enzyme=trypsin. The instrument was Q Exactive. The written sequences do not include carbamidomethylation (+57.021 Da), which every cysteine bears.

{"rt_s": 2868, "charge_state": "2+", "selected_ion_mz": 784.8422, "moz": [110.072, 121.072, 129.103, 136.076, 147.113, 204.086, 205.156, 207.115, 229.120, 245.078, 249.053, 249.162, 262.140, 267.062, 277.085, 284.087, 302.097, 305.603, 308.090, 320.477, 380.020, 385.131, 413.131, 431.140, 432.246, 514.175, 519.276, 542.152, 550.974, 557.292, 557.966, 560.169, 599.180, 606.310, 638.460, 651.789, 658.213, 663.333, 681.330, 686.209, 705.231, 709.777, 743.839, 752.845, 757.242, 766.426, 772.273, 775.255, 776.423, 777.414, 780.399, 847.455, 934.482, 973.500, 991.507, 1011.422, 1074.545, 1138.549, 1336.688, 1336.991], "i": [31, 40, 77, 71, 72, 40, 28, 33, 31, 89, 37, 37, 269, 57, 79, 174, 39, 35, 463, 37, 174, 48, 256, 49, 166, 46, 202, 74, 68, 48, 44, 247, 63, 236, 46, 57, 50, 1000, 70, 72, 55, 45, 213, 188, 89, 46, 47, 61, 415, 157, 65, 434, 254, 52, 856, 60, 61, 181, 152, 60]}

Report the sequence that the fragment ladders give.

Precursor: m/z 784.8422; charge: 2+; neutral mass: 1567.670 Da.

From the C-terminus, the y series, with water plus one proton (19.018) as its origin:
y1 147.113: +128.095 = K
y2 262.140: +115.027 = D
y4 432.246: +170.106 = a gap that fits A + V, or G + L/I (order open)
y5 519.276: +87.030 = S
y6 606.310: +87.034 = S
y7 663.333: +57.023 = G
y8 776.423: +113.090 = L/I
y9 847.455: +71.032 = A
y10 934.482: +87.027 = S
y11 991.507: +57.025 = G
y12 1138.549: +147.042 = M(+15.99)
MH+ minus the last y ion: 430.13 = an open gap

Here is the b series, read from the N-terminus and starting from a proton (1.007):
b(n) 302.097: +301.090 = a gap that fits D + W (order open)
b(n) 431.140: +129.043 = E

So far the sequence reads (301.090 Da)EM[Oxidation]GSALGSS(170.106 Da)DK, with masses in place of the unread parts. Read L as L or I.

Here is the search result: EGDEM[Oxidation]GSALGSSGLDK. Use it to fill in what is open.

EGD accounts for the 301.090 gap (calc. 301.091).
GL accounts for the 170.106 gap (calc. 170.106).
Total: 1567.667 Da calculated, 1567.670 Da from the precursor.

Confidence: 99%
Peak annotations: 129.103 is y1-18; 147.113 is y1; 229.120 is internal LD; 245.078 is internal DE; 262.140 is y2; 277.085 is internal EM[Oxidation]; 284.087 is b3-18; 302.097 is b3; 413.131 is b4-18; 431.140 is b4; 432.246 is y4; 514.175 is b5-64; 519.276 is y5; 560.169 is b5-18; 606.310 is y6; 663.333 is y7; 752.845 is p-64^2; 775.255 is b8-18; 776.423 is y8; 847.455 is y9; 934.482 is y10; 973.500 is y11-18; 991.507 is y11; 1074.545 is y12-64; 1138.549 is y12